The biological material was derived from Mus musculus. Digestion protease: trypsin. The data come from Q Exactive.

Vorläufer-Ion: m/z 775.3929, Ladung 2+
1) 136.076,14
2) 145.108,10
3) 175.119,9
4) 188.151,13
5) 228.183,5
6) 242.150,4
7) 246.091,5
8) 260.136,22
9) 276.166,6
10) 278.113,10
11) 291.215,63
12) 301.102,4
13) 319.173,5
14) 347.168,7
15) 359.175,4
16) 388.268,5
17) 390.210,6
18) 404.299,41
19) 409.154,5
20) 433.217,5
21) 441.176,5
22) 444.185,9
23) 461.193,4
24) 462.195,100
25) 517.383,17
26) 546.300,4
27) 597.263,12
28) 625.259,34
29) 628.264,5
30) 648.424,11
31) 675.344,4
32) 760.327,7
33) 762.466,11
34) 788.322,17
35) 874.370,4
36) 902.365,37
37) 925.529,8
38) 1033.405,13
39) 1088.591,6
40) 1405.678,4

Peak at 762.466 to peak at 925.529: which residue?
Gap: 163.063 | Match: tyrosine (Y) | Residue mass: 163.063

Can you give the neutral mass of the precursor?
Neutral mass: 1548.771 Da; formula: (m/z − 1.00728) × 2.

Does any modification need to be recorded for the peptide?
Yes, namely an iTRAQ 4-plex tag on the N-terminus and an iTRAQ 4-plex tag on K10.

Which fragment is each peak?
m/z 291.215: y1
m/z 404.299: y2
m/z 517.383: y3
m/z 648.424: y4
m/z 762.466: y5
m/z 925.529: y6
m/z 1088.591: y7
m/z 260.136: b1
m/z 347.168: b2
m/z 462.195: b3
m/z 625.259: b4
m/z 788.322: b5
m/z 902.365: b6
m/z 1033.405: b7
m/z 444.185: b3-H2O
m/z 319.173: a2
m/z 597.263: a4
m/z 760.327: a5
m/z 874.370: a6
m/z 246.091: NM internal
m/z 278.113: YN internal
m/z 359.175: NML internal
m/z 409.154: YNM internal
m/z 441.176: YYN internal
m/z 136.076: immonium Y
m/z 145.108: intact tag

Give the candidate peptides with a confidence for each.
- (itraq4)-DSDYYNMLLK(itraq4) [99%]